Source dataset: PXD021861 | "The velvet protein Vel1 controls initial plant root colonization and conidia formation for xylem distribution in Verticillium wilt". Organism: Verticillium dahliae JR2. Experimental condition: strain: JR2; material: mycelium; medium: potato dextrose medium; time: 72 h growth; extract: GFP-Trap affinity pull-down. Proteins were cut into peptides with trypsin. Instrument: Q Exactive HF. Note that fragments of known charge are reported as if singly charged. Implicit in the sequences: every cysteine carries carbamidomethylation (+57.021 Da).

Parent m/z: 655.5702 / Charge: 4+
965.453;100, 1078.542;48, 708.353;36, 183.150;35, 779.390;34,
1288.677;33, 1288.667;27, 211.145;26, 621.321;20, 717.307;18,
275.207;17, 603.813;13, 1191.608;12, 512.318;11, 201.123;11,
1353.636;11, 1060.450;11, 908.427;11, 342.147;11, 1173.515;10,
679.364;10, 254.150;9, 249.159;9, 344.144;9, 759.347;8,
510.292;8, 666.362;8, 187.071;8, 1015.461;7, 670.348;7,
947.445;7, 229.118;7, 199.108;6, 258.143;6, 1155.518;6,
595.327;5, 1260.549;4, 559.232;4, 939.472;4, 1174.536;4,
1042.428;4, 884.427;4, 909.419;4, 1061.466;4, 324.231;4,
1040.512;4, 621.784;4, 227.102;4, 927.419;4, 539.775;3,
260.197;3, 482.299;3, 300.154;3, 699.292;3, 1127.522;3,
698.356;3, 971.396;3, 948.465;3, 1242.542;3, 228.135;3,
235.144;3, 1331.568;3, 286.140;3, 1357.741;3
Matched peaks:
* 275.207 = y2 +KK
* 621.321 = y6
* 708.353 = y7 +S
* 779.390 = y8 +A
* 908.427 = y9 +E
* 965.453 = y10 +G
* 1078.542 = y11 +L
* 539.775 = y11++
* 1191.608 = y12 +L
* 1288.677 = y13 +P
* 1174.536 = y23++
* 1173.515 = b11
* 1260.549 = b12 +S
* 947.445 = y10-H2O
* 254.150 = b3-H2O
* 1155.518 = b11-H2O
* 1242.542 = b12-H2O
* 621.784 = b12-H2O++
* 183.150 = int. PL-CO
* 187.071 = int. GE
* 201.123 = int. SL
* 211.145 = int. PL
* 229.118 = int. LD
* 258.143 = int. KE
* 300.154 = int. LGE
* 344.144 = int. LDD
* 510.292 = int. PLLGE
Interpretation: ASLDDIKEDGESAPLLGEASGSSDKK (prob. 90%)
Mods: none
Formula: C108H179N29O46
Precursor mass error: -1.6 ppm
Explained intensity: 67%
Bond coverage: 12 of 25
From protein: VWFA domain-containing protein (BJF96_g2306, A0A2J8EAV3)
Location: 261-286
Stretches of unproven order: A1-L3, D4-E11, G21-D24